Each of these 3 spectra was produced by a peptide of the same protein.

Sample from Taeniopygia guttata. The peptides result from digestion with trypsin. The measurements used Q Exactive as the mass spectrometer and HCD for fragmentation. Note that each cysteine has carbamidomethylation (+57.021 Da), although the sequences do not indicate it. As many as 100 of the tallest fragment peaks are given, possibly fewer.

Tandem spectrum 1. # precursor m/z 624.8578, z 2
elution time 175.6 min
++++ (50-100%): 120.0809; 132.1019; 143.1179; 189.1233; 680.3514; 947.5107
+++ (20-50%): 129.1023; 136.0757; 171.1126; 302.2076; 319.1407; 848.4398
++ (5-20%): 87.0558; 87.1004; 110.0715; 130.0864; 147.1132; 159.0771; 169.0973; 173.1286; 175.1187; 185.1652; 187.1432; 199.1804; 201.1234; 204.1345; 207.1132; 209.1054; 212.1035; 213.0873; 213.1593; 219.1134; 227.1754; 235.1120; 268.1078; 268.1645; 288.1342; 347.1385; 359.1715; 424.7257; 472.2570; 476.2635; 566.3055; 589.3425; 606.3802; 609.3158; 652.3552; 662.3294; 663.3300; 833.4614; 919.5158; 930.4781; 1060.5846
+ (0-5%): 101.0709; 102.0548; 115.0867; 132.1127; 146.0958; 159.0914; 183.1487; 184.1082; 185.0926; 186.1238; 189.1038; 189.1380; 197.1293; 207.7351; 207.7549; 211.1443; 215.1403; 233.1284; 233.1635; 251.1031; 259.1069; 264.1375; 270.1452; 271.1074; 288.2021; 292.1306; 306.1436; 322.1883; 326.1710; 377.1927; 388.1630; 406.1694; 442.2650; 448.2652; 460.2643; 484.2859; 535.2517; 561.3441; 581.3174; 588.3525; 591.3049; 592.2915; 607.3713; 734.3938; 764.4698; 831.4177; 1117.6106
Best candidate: NPFLHAPAVLGL (near certain, 99%)
Identified fragments: a1 at 87.0558, imm H at 110.0715, imm F at 120.0809, y1 at 132.1019, AP internal at 169.0973, y2-H2O at 171.1126, a2 at 184.1082, VL-CO internal at 185.1652, y2 at 189.1233, HA internal at 209.1054, b2 at 212.1035, VL internal at 213.1593, PAV internal at 268.1645, y3 at 302.2076, LHA internal at 322.1883, b3 at 359.1715, HAPA internal at 377.1927, b8++ at 424.7257, b4 at 472.2570, PFLHA internal at 566.3055, a5 at 581.3174, b5-H2O at 591.3049, b5-NH3 at 592.2915, b5 at 609.3158, a6 at 652.3552, b6-NH3 at 663.3300, b6 at 680.3514, b8-NH3 at 831.4177, b8 at 848.4398, a9 at 919.5158, b9-NH3 at 930.4781, b9 at 947.5107, b10 at 1060.5846, b11 at 1117.6106

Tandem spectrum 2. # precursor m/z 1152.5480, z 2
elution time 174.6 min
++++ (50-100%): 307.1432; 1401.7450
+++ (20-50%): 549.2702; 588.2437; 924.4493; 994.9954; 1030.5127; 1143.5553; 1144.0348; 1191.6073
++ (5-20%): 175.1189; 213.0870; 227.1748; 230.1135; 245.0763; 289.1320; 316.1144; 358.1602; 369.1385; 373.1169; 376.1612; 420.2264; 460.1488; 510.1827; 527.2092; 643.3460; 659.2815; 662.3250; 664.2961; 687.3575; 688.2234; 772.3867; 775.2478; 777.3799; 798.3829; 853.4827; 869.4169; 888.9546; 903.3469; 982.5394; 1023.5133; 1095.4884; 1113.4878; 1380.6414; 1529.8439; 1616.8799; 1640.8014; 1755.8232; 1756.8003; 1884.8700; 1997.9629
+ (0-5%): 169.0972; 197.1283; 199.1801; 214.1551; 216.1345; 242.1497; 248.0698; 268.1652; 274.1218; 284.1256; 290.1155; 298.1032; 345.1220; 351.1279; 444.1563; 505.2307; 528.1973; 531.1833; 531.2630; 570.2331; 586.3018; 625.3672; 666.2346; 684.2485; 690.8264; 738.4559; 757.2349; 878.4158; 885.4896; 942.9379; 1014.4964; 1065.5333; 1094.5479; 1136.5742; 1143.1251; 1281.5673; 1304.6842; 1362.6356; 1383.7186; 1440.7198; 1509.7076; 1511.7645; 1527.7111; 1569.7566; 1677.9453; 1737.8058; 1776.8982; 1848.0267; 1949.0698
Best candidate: EDAPDCSKPLPAVFLDEICK (near certain, 99%)
Identified fragments: AP internal at 169.0972, PD internal at 213.0870, SK internal at 216.1345, b2 at 245.0763, CS internal at 248.0698, PAV internal at 268.1652, IC internal at 274.1218, DAP internal at 284.1256, y2-H2O at 289.1320, y2-NH3 at 290.1155, b3-H2O at 298.1032, y2 at 307.1432, b3 at 316.1144, LDE internal at 358.1602, PDC internal at 373.1169, y3 at 420.2264, APDC internal at 444.1563, PDCS internal at 460.1488, FLDE internal at 505.2307, b5-H2O at 510.1827, b5 at 528.1973, y4-H2O at 531.2630, y4 at 549.2702, PDCSK internal at 588.2437, PLPAVF internal at 625.3672, PAVFLD internal at 643.3460, y5 at 664.2961, b6 at 688.2234, b13++ at 690.8264, b7 at 775.2478, y6 at 777.3799, b16-H2O++ at 869.4169, b16++ at 878.4158, y15++ at 888.9546, b8 at 903.3469, y7 at 924.4493, b17++ at 942.9379, y17++ at 994.9954, y8 at 1023.5133, y18++ at 1030.5127, y9 at 1094.5479, b10 at 1113.4878, precursor-NH3++ at 1144.0348, y10 at 1191.6073, b12 at 1281.5673, y11 at 1304.6842, b13-H2O at 1362.6356, b13 at 1380.6414, y12 at 1401.7450, b14-H2O at 1509.7076, b14 at 1527.7111, y13 at 1529.8439, y14 at 1616.8799, b15 at 1640.8014, b16-H2O at 1737.8058, b16 at 1755.8232, y15 at 1776.8982, b17 at 1884.8700, b18 at 1997.9629

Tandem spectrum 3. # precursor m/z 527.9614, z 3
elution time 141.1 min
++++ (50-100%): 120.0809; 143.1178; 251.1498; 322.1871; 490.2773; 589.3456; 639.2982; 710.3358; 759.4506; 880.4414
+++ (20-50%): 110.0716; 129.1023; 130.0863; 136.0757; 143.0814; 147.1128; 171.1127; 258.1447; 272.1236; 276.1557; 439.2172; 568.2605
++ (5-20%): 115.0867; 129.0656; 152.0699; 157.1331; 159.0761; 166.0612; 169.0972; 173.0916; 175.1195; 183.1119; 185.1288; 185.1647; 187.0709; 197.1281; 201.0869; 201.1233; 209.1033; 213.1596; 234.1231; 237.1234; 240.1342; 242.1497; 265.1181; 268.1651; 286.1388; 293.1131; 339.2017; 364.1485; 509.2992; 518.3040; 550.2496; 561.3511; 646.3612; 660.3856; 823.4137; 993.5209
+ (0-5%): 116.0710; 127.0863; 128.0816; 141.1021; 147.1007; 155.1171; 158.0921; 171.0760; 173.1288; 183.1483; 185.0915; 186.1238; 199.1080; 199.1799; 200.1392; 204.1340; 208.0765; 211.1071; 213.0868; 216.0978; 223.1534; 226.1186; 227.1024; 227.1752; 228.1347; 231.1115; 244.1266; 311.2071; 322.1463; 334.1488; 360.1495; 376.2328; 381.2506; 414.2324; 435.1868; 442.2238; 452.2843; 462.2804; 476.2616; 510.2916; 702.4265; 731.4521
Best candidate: LHAPAVLGLAAEYEK (near certain, 99%)
Identified fragments: imm H at 110.0716, AA-CO internal at 115.0867, y1-H2O at 129.1023, y1-NH3 at 130.0863, imm Y at 136.0757, AP-CO internal at 141.1021, AA internal at 143.0814, AV-CO internal at 143.1178, y1 at 147.1128, LA-CO internal at 157.1331, AP internal at 169.0972, AV internal at 171.1127, AE-CO internal at 173.0916, LA internal at 185.1288, VL-CO internal at 185.1647, AE internal at 201.0869, HA internal at 209.1033, y3-H2O++ at 211.1071, VL internal at 213.1596, a2 at 223.1534, APA internal at 240.1342, GLA internal at 242.1497, b2 at 251.1498, y2-H2O at 258.1447, EY-CO internal at 265.1181, PAV internal at 268.1651, AAE internal at 272.1236, y2 at 276.1557, EY internal at 293.1131, b3 at 322.1871, APAV internal at 339.2017, AEY internal at 364.1485, PAVL internal at 381.2506, AAEY internal at 435.1868, y3 at 439.2172, a5 at 462.2804, b5 at 490.2773, y4-H2O at 550.2496, a6 at 561.3511, y4 at 568.2605, b6 at 589.3456, y5 at 639.2982, b7 at 702.4265, y6 at 710.3358, a8 at 731.4521, b8 at 759.4506, y7 at 823.4137, y8 at 880.4414, y9 at 993.5209

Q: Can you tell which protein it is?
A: Albumin (LOC751979, A0A674HGM4).

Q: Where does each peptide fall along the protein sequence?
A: EDAPDCSKPLPAVFLDEICK (84-103), NPFLHAPAVLGL (174-185), LHAPAVLGLAAEYEK (177-191).

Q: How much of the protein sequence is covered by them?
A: 6% coverage, from 38 of 615 residues.